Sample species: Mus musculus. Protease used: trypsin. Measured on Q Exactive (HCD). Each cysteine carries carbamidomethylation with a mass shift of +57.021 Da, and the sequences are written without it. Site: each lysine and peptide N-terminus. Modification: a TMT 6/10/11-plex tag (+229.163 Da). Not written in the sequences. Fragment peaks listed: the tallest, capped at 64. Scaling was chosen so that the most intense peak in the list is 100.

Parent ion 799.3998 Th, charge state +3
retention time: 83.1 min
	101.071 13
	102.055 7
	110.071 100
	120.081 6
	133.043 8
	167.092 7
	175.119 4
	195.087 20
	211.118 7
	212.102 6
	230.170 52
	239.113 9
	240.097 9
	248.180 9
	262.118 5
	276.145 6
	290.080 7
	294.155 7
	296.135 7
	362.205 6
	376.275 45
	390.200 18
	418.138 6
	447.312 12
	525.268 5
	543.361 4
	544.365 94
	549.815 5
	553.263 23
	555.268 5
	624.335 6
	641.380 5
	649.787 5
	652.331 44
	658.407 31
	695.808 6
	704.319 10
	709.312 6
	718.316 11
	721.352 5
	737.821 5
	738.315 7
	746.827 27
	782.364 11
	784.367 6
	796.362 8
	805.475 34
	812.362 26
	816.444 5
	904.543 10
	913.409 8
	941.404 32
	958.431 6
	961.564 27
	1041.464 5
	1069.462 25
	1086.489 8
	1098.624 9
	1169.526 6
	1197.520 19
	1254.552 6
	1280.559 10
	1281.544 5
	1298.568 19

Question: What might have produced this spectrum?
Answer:
- CYVCEQQTHGVFNPAK: 99%

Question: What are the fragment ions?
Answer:
376.275 → y1
447.312 → y2
544.365 → y3
658.407 → y4
805.475 → y5
904.543 → y6
961.564 → y7
1098.624 → y8
549.815 → y8^2
390.200 → b1
553.263 → b2
652.331 → b3
812.362 → b4
941.404 → b5
1069.462 → b6
1197.520 → b7
1298.568 → b8
718.316 → b9^2
746.827 → b10^2
796.362 → b11^2
641.380 → y4-NH3
1280.559 → b8-H2O
1281.544 → b8-NH3
709.312 → b9-H2O^2
737.821 → b10-H2O^2
738.315 → b10-NH3^2
362.205 → a1
525.268 → a2
624.335 → a3
784.367 → a4
913.409 → a5
1041.464 → a6
1169.526 → a7
167.092 → internal HG-CO
195.087 → internal HG
211.118 → internal TH-CO
212.102 → internal NP
239.113 → internal TH
262.118 → internal FN
290.080 → internal CE
294.155 → internal HGV
296.135 → internal THG
418.138 → internal CEQ
101.071 → Q immonium
102.055 → E immonium
110.071 → H immonium
120.081 → F immonium
133.043 → C(cam) immonium
230.170 → cleaved tag

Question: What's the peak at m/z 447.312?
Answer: The peak at m/z 447.312 belongs to y2, i.e. the last 2 residues (AK), charge 1+.

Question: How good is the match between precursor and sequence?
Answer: Taking 799.4012 as the calculated m/z, the error equals -1.8 ppm.